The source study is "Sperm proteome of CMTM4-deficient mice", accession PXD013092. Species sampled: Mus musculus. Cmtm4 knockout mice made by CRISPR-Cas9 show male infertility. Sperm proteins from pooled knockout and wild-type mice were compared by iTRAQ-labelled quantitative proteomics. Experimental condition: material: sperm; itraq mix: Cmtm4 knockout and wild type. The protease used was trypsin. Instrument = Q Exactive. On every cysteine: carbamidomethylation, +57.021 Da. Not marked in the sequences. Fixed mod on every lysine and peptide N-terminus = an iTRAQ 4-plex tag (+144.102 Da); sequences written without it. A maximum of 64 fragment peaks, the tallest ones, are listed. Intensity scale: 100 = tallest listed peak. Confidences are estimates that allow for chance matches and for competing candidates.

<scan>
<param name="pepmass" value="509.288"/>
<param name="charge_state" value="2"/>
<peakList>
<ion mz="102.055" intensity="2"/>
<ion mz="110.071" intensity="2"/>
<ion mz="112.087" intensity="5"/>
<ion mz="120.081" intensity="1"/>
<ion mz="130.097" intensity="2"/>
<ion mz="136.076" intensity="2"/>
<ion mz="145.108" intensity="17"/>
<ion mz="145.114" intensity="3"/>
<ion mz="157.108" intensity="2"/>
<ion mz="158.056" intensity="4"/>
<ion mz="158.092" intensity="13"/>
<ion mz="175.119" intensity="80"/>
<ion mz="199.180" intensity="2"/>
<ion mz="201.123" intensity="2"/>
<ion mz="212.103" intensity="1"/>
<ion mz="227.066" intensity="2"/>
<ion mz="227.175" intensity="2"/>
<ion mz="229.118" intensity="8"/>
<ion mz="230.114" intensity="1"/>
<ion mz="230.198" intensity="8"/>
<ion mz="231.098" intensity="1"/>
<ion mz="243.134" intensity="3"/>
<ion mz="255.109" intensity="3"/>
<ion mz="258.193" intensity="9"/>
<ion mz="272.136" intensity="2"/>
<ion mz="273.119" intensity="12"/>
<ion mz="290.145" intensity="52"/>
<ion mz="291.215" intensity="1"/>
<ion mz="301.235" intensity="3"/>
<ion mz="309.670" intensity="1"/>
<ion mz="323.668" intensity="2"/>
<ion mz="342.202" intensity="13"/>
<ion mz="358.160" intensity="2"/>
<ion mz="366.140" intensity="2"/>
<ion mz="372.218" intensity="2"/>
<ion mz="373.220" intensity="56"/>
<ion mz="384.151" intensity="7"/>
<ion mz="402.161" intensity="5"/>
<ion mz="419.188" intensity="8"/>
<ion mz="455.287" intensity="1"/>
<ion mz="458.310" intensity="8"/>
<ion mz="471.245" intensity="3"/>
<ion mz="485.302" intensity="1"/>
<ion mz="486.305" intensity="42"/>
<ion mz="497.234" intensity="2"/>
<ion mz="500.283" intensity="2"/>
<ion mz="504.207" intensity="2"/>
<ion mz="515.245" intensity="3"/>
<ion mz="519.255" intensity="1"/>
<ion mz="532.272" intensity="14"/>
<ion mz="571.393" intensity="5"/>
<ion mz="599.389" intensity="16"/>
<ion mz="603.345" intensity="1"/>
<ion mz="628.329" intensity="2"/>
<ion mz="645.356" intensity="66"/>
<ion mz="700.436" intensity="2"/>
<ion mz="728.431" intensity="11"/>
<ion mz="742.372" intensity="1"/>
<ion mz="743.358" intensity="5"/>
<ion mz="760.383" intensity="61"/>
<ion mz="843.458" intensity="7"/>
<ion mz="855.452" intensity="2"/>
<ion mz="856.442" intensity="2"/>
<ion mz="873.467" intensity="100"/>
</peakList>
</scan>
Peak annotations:
175.12: y_1
290.15: y_2
419.19: y_3
532.27: y_4
645.36: y_5
760.38: y_6
258.19: b_1
373.22: b_2
486.31: b_3
599.39: b_4
728.43: b_5
843.46: b_6
157.11: y_1-18
158.09: y_1-17
272.14: y_2-18
273.12: y_2-17
402.16: y_3-17
515.25: y_4-17
628.33: y_5-17
742.37: y_6-18
743.36: y_6-17
230.20: a_1
458.31: a_3
571.39: a_4
700.44: a_5
500.28: precursor-18^2
199.18: internal LL-28
201.12: internal DL-28
227.18: internal LL
229.12: internal DL
243.13: internal LE
342.20: internal DLL
358.16: internal LED
471.25: internal DLLE
102.06: immonium E
112.09: immonium R-17
145.11: whole tag
Peptide matches: {"LDLLEDR": "99%"}
Calculated mass: 1016.5624 Da
Matched intensity: 78%
Bond coverage: 6 of 6
Source protein: Neutral alpha-glucosidase AB (Ganab, Q8BHN3)
Position in protein: 158-164
Species: Mus musculus